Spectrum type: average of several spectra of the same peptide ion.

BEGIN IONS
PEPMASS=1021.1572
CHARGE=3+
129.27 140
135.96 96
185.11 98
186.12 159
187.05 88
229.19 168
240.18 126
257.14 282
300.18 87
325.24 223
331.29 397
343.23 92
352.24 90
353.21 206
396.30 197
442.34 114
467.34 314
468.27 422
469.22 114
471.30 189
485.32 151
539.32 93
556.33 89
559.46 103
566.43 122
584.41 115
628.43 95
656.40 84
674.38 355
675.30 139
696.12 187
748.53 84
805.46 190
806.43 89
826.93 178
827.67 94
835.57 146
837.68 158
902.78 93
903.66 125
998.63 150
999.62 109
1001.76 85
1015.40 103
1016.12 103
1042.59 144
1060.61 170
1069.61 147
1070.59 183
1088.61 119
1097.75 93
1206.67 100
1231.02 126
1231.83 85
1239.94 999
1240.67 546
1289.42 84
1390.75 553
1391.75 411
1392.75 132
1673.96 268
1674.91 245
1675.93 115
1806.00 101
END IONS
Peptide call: QGAIDVPGLQYDMPSVPSHAYSSTTQPSK (prob. 0.90)
Theoretical neutral mass: 3060.4499 Da | Share of listed intensity explained: 65% | Bonds covered: 12 of 28 | Order not shown by the fragments: Q1-G2, I4-D5, P7-M13, P14-V16, P17-S18, S23-Q26, P27-K29
Peak identities: 129.27 [y1-H2O or b3++]; 186.12 [b2]; 229.19 [a3]; 240.18 [b3-NH3]; 257.14 [b3]; 331.29 [y3]; 352.24 [b4-H2O]; 353.21 [b4-NH3]; 442.34 [y4-NH3]; 467.34 [b5-H2O]; 468.27 [b5-NH3]; 469.22 [b5-NH3 isotope]; 485.32 [b5]; 566.43 [b6-H2O]; 584.41 [b6]; 696.12 [y13++]; 748.53 [y7]; 826.93 [y23+++]; 827.67 [b16-H2O++]; 835.57 [y8]; 837.68 [y16++]; 998.63 [y9]; 999.62 [y9 isotope]; 1015.40 [p-H2O+++]; 1069.61 [y10]; 1206.67 [y11]; 1239.94 [y23++]; 1240.67 [b12-NH3]; 1289.42 [y24++]; 1390.75 [y13]; 1391.75 [y13 isotope]; 1673.96 [y16]; 1674.91 [y16 isotope]

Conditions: The sample originates from Zea mays. Note that fragmentation was by HCD. Fragments were measured at unit resolution, so match them within 0.5 m/z.